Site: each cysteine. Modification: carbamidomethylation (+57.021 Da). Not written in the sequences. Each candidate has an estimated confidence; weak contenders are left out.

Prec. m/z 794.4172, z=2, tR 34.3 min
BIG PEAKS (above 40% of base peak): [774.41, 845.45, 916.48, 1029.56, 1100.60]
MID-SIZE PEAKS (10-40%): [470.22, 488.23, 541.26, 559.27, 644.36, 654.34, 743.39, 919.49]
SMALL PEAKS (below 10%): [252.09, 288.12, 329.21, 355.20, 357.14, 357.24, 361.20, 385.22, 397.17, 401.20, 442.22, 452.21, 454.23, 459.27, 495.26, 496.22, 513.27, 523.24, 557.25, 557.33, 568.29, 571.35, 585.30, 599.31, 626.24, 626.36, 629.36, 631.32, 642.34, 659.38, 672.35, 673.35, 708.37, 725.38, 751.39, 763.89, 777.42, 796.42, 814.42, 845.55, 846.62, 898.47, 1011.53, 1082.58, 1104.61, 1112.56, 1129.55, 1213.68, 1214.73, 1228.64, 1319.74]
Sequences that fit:
1. TADSLALAADSLVAGGR [0.99]
Theoretical neutral mass: 1586.8264 Da | Precursor mass error: -4.1 ppm | Bond coverage: 11 of 16 | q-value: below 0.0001 | Order not shown by the fragments: T1-A2, S11-L12, A14-R17
What each peak is:
- b3+, 288.12
- b4-H2O+, 357.14
- y5+, 459.27
- b5-H2O+, 470.22
- b5+, 488.23
- b6-H2O+, 541.26
- b6+, 559.27
- a7+, 644.36
- b7-H2O+, 654.34
- y7+, 659.38
- b7+, 672.35
- y15++, 708.37
- b8-H2O+, 725.38
- b8+, 743.39
- y8+, 774.41
- b9-H2O+, 796.42
- b9+, 814.42
- y9+, 845.45
- y10-H2O+, 898.47
- y10+, 916.48
- y11+, 1029.56
- y12-H2O+, 1082.58
- y12+, 1100.60
- y13+, 1213.68
- b13+, 1228.64

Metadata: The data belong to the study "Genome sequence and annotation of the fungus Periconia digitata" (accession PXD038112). The sample was prepared from Periconia digitata. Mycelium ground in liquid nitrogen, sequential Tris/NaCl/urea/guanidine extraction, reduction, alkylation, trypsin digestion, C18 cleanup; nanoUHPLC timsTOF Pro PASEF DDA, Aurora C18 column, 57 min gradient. Experimental condition: strain: Y3 (CNCM I-4278); material: mycelium. Peptides were produced with trypsin as the protease. Spectra from timsTOF Pro.